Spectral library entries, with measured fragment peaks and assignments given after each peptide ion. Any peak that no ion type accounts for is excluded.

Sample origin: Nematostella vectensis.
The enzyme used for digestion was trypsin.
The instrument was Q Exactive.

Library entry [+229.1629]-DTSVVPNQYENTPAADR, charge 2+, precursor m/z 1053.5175
112.09 : 4 = immonium R-NH3
169.10 : 3 = internal-PA
175.12 : 58 = y1
212.10 : 5 = internal-PN
230.17 : 25 = cleaved tag
240.13 : 3 = internal-PAA
290.14 : 3 = y2
340.16 : 9 = internal-PNQ
345.20 : 38 = b1
355.16 : 5 = internal-PAAD
361.18 : 4 = y3
418.25 : 10 = a2
446.24 : 17 = b2
505.28 : 8 = a3
512.24 : 8 = y5-NH3
515.26 : 9 = b3-H2O
529.27 : 23 = y5
533.27 : 57 = b3
604.35 : 32 = a4
614.33 : 14 = b4-H2O
630.32 : 6 = y6
632.35 : 100 = b4
703.42 : 15 = a5
713.40 : 3 = b5-H2O
727.33 : 3 = y7-NH3
731.41 : 95 = b5
744.36 : 13 = y7
746.31 : 3 = internal-PNQYEN
873.40 : 6 = y8
942.51 : 4 = b7
1036.47 : 5 = y9
1070.56 : 4 = b8
1164.52 : 3 = y10
1278.57 : 3 = y11
1358.60 : 7 = y12-NH3
1375.62 : 66 = y12
1474.69 : 13 = y13
1573.76 : 3 = y14
1660.79 : 3 = y15
1761.83 : 4 = y16
Estimated probability: 99%

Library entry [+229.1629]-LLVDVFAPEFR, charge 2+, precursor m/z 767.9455
112.09 : 6 = immonium R-NH3
120.08 : 35 = immonium F
157.11 : 2 = y1-H2O
158.09 : 10 = y1-NH3
169.10 : 2 = internal-AP
175.12 : 49 = y1
199.11 : 6 = internal-PE-CO
227.10 : 19 = internal-PE
230.17 : 100 = cleaved tag
298.14 : 3 = internal-APE
305.16 : 19 = y2-NH3
315.26 : 39 = a1
322.19 : 89 = y2
328.18 : 4 = internal-LVD
343.25 : 73 = b1
362.17 : 2 = internal-DVF
374.17 : 8 = internal-PEF
428.34 : 9 = a2
433.21 : 2 = internal-DVFA
456.34 : 52 = b2
527.41 : 4 = a3
531.25 : 36 = y4-NH3
548.28 : 18 = y4
555.40 : 22 = b3
602.29 : 6 = y5-NH3
619.32 : 12 = y5
670.43 : 92 = b4
758.94 : 4 = precursor-H2O²⁺
865.45 : 86 = y7
888.57 : 8 = a6
916.57 : 39 = b6
959.60 : 2 = a7
963.45 : 4 = y8-NH3
980.48 : 31 = y8
987.60 : 36 = b7
1079.55 : 31 = y9
1192.63 : 46 = y10
1213.70 : 10 = b9
Estimated probability: 99%

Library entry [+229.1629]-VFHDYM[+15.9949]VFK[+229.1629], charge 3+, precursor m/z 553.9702
110.07 : 44 = immonium H
111.07 : 2 = immonium H isotope
120.08 : 12 = immonium F
136.08 : 18 = immonium Y
219.12 : 4 = internal-M[+15.9949]V-CO
230.17 : 43 = cleaved tag
247.11 : 2 = internal-M[+15.9949]V
251.10 : 4 = internal-DY-CO
253.09 : 4 = internal-HD
279.10 : 2 = internal-DY
301.24 : 5 = a1
311.10 : 2 = internal-YM[+15.9949]
329.24 : 12 = b1
376.27 : 29 = y1
448.31 : 3 = a2
476.30 : 27 = b2
523.34 : 39 = y2
585.37 : 19 = a3
613.36 : 29 = b3
622.41 : 21 = y3
705.45 : 16 = y4-CH4SO
728.39 : 100 = b4
769.44 : 2 = y4
863.46 : 18 = a5
868.51 : 3 = y5-CH4SO
891.45 : 16 = b5
974.49 : 15 = b6-CH4SO
983.54 : 3 = y6-CH4SO
1038.49 : 10 = b6
Estimated probability: 99%